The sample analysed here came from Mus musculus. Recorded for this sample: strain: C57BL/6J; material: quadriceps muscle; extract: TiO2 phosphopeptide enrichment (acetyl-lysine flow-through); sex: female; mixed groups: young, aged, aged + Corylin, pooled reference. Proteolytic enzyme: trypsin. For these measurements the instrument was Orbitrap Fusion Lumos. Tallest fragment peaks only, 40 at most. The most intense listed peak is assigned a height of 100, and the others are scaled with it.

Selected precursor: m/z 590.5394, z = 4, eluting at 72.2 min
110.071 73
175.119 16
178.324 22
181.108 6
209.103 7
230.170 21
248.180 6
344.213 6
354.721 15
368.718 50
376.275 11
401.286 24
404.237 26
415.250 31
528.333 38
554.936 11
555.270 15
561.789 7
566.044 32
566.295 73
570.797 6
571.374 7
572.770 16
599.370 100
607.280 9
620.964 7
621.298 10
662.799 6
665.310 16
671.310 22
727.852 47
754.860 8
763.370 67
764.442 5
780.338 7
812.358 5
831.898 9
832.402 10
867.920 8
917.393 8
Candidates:
#1 [TMT6plex]-NALAHALQS[Phospho]ARHDC[Methylthio]DLLR, firm, 99%
Mods: a TMT 6/10/11-plex tag on the N-terminus, phosphorylation on S9 and methylthio (MMTS) blocking on C14
Calculated mass: 2358.1289 Da
Precursor error: -0.2 ppm
Intensity explained: 84%
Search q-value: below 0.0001
Neutral mass: 2358.128 Da
Residues the ladder does not order: L7-S9, A10-R11, C14-D15
Peak annotations: imm. H = 110.07 | y1+ = 175.12 | internal AH-CO = 181.11 | internal AH = 209.10 | intact tag = 230.17 | b1+ = 344.21 | b5++ = 368.72 | y3+ = 401.29 | b6++ = 404.24 | b2+ = 415.25 | b3+ = 528.33 | precursor-H3PO4++++ = 566.04 | precursor-H3PO4++++ M+1 = 566.30 | a4+ = 571.37 | y9++ = 572.77 | b4+ = 599.37 | y10-H3PO4++ = 607.28 | y5+ = 665.31 | y11-H3PO4++ = 671.31 | y12-H3PO4++ = 727.85 | y13-H3PO4++ = 763.37 | y6+ = 780.34 | y13++ = 812.36 | y14-H3PO4++ = 831.90 | y14-H3PO4++ M+1 = 832.40 | y7+ = 917.39